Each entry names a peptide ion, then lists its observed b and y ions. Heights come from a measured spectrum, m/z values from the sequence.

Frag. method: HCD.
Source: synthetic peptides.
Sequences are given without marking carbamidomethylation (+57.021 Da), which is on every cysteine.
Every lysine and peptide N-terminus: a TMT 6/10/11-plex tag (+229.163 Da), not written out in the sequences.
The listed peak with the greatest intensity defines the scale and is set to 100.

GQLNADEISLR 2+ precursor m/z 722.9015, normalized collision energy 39
175.119 97 y1
287.192 32 b1
288.203 14 y2
375.235 15 y3
415.250 64 b2
488.319 51 y4
528.334 32 b3
617.362 100 y5
642.377 37 b4
713.414 20 b5
732.389 10 y6
803.426 12 y7
828.441 85 b6
917.469 17 y8
957.484 63 b7
1030.553 12 y9
1070.568 10 b8
1157.600 5 b9
1158.611 7 y10

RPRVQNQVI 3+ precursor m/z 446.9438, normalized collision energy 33
132.102 17 y1
231.170 5 y2
320.216 1 b3^2
386.271 1 b1
433.780 3 b5^2
490.801 29 b6^2
554.831 100 b7^2
604.365 17 b8^2

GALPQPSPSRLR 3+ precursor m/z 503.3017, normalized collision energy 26
175.119 32 y1
288.203 4 y2
314.698 17 y5^2
358.229 13 b2
406.741 74 y7^2
470.770 100 y8^2
519.296 19 y9^2
568.366 4 b4
610.851 15 b10^2
611.357 30 y11^2
628.389 47 y5
667.393 32 b11^2
696.424 74 b5
715.421 11 y6
812.474 72 y7
880.509 4 b7
940.532 2 y8

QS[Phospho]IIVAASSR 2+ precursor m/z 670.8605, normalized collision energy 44
175.119 100 y1
246.132 2 y5^2
262.151 17 y2
349.183 15 y3
358.229 66 b1
420.220 16 y4
491.257 25 y5
590.326 22 y6
638.311 3 b3
703.410 19 y7
751.395 13 b4
816.494 16 y8
850.464 3 b5

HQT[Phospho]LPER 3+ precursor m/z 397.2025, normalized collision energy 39
175.119 60 y1
184.118 25 b1^2
201.111 13 y3^2
248.147 15 b2^2
304.162 17 y2
338.654 2 b3^2
367.229 87 b1
401.214 100 y3
495.288 14 b2
514.298 17 y4

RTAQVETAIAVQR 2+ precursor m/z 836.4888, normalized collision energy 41
175.119 100 y1
303.178 11 y2
386.271 23 b1
402.246 12 y3
457.766 12 b6^2
473.283 12 y4
508.290 39 b7^2
543.809 100 b8^2
586.367 21 y5
600.351 49 b9^2
635.869 47 b10^2
914.526 16 b6
986.563 10 y9
1086.610 22 b8
1185.659 17 y11
1199.695 9 b9
1270.732 12 b10
1286.706 27 y12
1497.859 12 b12

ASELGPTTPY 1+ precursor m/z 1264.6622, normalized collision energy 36
279.134 17 y2
301.207 17 b1
380.182 2 y3
388.239 19 b2
517.282 100 b3
630.366 41 b4
687.387 47 b5
784.440 5 b6
885.488 14 b7
986.536 4 b8

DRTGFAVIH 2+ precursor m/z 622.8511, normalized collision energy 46
156.077 100 y1
269.161 5 y2
345.197 13 b1
403.722 6 b5^2
439.240 8 b6^2
488.774 2 b7^2
501.298 2 b2
643.356 2 y6
806.436 4 b5
877.473 8 b6
976.541 3 b7

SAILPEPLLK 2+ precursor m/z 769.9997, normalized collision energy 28
317.202 10 b1
376.276 29 y1
388.239 19 b2
463.300 1 y6^2
489.360 8 y2
501.323 52 b3
519.842 2 y7^2
614.407 100 b4
699.497 37 y4
711.460 1 b5
828.539 3 y5
840.503 18 b6
925.592 68 y6
1038.676 17 y7
1050.640 3 b8
1151.760 5 y8
1163.724 5 b9
1222.797 3 y9

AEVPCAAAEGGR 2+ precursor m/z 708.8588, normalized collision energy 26
175.119 7 y1
289.162 38 y3
301.207 18 b1
430.250 41 b2
529.318 81 b3
560.279 3 y6
786.402 5 b5
857.439 7 b6
888.399 100 y9
928.476 11 b7
987.468 28 y10
999.513 8 b8
1116.510 24 y11
1128.556 38 b9
1185.577 4 b10
1242.599 8 b11

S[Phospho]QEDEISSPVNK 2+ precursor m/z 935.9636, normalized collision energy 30
376.276 56 y1
397.169 29 b1
490.319 48 y2
525.227 3 b2
589.387 3 y3
654.270 15 b3
686.440 100 y4
769.297 33 b4
773.472 39 y5
860.504 71 y6
898.339 22 b5
973.588 30 y7
1011.423 19 b6
1102.631 38 y8
1217.657 16 y9
1346.700 8 y10
1381.609 3 b10
1474.759 10 y11
1495.651 2 b11